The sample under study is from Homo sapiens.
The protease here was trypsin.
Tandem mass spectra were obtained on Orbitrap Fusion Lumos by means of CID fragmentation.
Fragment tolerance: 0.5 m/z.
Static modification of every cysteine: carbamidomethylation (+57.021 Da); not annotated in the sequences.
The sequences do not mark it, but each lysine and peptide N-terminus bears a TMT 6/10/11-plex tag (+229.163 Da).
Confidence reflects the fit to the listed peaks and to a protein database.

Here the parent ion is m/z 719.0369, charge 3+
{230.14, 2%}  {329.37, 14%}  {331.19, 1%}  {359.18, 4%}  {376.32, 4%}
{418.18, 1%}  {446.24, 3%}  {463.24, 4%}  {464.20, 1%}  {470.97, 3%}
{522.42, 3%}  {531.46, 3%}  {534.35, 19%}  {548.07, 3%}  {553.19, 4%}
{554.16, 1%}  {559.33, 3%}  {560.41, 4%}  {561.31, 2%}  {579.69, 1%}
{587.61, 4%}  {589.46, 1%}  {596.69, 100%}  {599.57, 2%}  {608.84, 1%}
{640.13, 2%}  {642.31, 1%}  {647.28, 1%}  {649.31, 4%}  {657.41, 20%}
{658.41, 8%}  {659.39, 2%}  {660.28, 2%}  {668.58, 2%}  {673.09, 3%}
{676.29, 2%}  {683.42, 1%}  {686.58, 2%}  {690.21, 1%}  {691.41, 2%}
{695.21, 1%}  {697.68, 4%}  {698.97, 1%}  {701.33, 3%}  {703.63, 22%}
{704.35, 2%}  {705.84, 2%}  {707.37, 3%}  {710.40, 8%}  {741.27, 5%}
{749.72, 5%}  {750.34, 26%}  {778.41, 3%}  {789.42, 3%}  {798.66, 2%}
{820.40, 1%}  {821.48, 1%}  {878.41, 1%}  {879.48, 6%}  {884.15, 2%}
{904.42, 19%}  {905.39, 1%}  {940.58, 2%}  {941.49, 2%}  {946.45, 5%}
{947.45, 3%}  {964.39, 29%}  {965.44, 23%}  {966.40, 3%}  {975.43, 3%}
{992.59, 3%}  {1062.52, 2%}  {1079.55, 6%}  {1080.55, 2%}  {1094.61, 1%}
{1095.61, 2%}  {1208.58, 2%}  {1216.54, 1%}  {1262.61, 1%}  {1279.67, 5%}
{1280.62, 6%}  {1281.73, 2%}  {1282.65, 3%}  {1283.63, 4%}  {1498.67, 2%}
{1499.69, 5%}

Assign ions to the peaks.
376.32 y1, 463.24 y2, 560.41 y3, 657.41 y4, 329.37 y4^2, 470.97 y7^2, 1094.61 y9, 548.07 y9^2, 596.69 y10^2, 640.13 y11^2, 964.39 b8, 531.46 b9^2, 1498.67 b14, 750.34 b14^2, 446.24 y2-NH3, 710.40 y5-H2O, 946.45 b8-H2O, 522.42 b9-H2O^2, 789.42 b15-H2O^2, 464.20 y2 isotope, 561.31 y3 isotope, 658.41 y4 isotope, 947.45 b8-H2O isotope

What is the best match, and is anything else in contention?
DSATSEGSPPGPDAPPSK
Match probability: 0.99
Next best: nothing close

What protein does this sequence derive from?
Regulator of G-protein signaling 3 (RGS3, P49796), residues 745 to 762.

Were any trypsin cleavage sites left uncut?
Zero missed sites.

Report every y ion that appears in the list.
y1, y2, y3, y4, y7, y9, y10 and y11.